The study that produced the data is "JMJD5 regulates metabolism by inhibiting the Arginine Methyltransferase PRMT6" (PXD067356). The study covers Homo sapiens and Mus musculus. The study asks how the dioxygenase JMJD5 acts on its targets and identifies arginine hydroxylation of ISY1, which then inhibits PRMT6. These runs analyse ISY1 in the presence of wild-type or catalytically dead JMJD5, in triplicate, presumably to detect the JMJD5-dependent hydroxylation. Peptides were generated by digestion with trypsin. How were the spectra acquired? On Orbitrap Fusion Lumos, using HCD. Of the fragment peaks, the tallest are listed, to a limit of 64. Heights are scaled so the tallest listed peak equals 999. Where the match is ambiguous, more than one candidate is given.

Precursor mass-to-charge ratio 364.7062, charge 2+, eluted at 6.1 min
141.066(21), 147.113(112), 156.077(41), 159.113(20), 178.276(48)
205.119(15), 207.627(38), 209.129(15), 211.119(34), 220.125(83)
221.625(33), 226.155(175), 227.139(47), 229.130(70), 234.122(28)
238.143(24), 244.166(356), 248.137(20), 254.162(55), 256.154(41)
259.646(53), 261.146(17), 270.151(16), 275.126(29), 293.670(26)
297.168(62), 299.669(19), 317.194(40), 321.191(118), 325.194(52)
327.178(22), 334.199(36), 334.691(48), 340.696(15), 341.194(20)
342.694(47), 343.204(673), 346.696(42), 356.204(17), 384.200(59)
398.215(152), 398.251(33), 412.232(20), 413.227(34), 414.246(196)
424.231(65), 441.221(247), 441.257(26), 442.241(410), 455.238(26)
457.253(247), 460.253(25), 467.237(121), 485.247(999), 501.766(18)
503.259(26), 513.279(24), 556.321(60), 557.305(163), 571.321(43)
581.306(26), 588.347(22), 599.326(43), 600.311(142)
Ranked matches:
  GRSPSPK, 50%
  RPGSSPK, 10%
Precursor neutral mass: 727.398 Da
Annotation under the best match: 485.247 = b5 | 244.166 = y2 | 457.253 = a5 | 226.155 = y2-H2O | 398.215 = b4 | 467.237 = b5-H2O | 147.113 = y1 | 227.139 = y2-NH3 | 234.122 = b5-H2O^2 | 341.194 = int RSP